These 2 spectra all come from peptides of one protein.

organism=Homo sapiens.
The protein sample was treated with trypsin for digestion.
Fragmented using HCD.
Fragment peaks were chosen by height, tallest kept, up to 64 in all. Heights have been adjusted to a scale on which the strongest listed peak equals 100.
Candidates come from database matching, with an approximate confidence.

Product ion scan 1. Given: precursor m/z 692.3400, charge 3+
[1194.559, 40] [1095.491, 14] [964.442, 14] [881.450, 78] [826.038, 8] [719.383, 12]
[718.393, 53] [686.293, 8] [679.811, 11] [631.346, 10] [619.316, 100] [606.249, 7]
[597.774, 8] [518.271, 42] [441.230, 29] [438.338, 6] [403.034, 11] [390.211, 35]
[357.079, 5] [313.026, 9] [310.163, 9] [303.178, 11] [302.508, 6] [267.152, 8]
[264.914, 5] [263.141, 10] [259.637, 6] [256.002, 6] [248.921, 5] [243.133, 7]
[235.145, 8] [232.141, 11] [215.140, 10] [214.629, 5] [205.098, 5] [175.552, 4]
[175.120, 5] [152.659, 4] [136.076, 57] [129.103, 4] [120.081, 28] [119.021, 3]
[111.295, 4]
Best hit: LEGFALM[+15.9949]ADMVYVTQSAGR
Assignment confidence: probable, 95%
Runners-up: n/a
Fragment matches:
[1194.559, 40](b11) [1095.491, 14](b10) [964.442, 14](b9) [881.450, 78](y8) [826.038, 8](unassigned) [719.383, 12](unassigned)
[718.393, 53](y7) [686.293, 8](unassigned) [679.811, 11](unassigned) [631.346, 10](b6) [619.316, 100](y6) [606.249, 7](unassigned)
[597.774, 8](unassigned) [518.271, 42](b5) [441.230, 29](y8 2+) [438.338, 6](unassigned) [403.034, 11](unassigned) [390.211, 35](y4)
[357.079, 5](unassigned) [313.026, 9](unassigned) [310.163, 9](y6 2+) [303.178, 11](y3) [302.508, 6](unassigned) [267.152, 8](unassigned)
[264.914, 5](unassigned) [263.141, 10](int VY) [259.637, 6](y5 2+) [256.002, 6](unassigned) [248.921, 5](unassigned) [243.133, 7](b2)
[235.145, 8](int VY-CO) [232.141, 11](y2) [215.140, 10](a2) [214.629, 5](unassigned) [205.098, 5](int GF) [175.552, 4](unassigned)
[175.120, 5](y1) [152.659, 4](unassigned) [136.076, 57](imm Y) [129.103, 4](unassigned) [120.081, 28](imm F) [119.021, 3](unassigned)
[111.295, 4](unassigned)

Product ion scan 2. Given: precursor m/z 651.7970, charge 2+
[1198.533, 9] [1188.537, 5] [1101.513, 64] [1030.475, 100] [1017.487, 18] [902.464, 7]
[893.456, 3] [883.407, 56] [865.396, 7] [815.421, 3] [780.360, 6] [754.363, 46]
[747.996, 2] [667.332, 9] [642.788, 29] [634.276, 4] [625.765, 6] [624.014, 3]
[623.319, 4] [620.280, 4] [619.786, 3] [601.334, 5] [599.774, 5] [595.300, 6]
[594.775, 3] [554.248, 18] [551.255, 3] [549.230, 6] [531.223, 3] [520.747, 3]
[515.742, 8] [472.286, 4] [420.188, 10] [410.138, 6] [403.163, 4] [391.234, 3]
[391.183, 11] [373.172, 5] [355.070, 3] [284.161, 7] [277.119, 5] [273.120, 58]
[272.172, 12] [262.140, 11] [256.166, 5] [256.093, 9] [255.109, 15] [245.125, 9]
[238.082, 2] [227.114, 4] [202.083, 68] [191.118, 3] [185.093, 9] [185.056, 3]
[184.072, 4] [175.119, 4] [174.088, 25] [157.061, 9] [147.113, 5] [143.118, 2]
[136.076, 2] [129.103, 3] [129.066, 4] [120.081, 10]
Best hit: NSAFESLYQ[+0.9840]DK
Assignment confidence: secure, 99%
Runners-up: n/a
Fragment matches:
[1198.533, 9](unassigned) [1188.537, 5](y10) [1101.513, 64](y9) [1030.475, 100](y8) [1017.487, 18](unassigned) [902.464, 7](unassigned)
[893.456, 3](unassigned) [883.407, 56](y7) [865.396, 7](y7-H2O) [815.421, 3](unassigned) [780.360, 6](unassigned) [754.363, 46](y6)
[747.996, 2](unassigned) [667.332, 9](y5) [642.788, 29](precursor-H2O 2+) [634.276, 4](unassigned) [625.765, 6](unassigned) [624.014, 3](unassigned)
[623.319, 4](unassigned) [620.280, 4](unassigned) [619.786, 3](unassigned) [601.334, 5](unassigned) [599.774, 5](unassigned) [595.300, 6](unassigned)
[594.775, 3](y10 2+) [554.248, 18](y4) [551.255, 3](y9 2+) [549.230, 6](b5) [531.223, 3](b5-H2O) [520.747, 3](unassigned)
[515.742, 8](y8 2+) [472.286, 4](unassigned) [420.188, 10](b4) [410.138, 6](unassigned) [403.163, 4](b4-NH3) [391.234, 3](unassigned)
[391.183, 11](y3) [373.172, 5](y3-H2O) [355.070, 3](unassigned) [284.161, 7](unassigned) [277.119, 5](int FE) [273.120, 58](b3)
[272.172, 12](unassigned) [262.140, 11](y2) [256.166, 5](unassigned) [256.093, 9](b3-NH3) [255.109, 15](b3-H2O) [245.125, 9](a3)
[238.082, 2](unassigned) [227.114, 4](unassigned) [202.083, 68](b2) [191.118, 3](unassigned) [185.093, 9](unassigned) [185.056, 3](b2-NH3)
[184.072, 4](b2-H2O) [175.119, 4](unassigned) [174.088, 25](a2) [157.061, 9](unassigned) [147.113, 5](y1) [143.118, 2](unassigned)
[136.076, 2](imm Y) [129.103, 3](y1-H2O) [129.066, 4](unassigned) [120.081, 10](imm F)

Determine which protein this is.
U5 small nuclear ribonucleoprotein 200 kDa helicase (SNRNP200, O75643).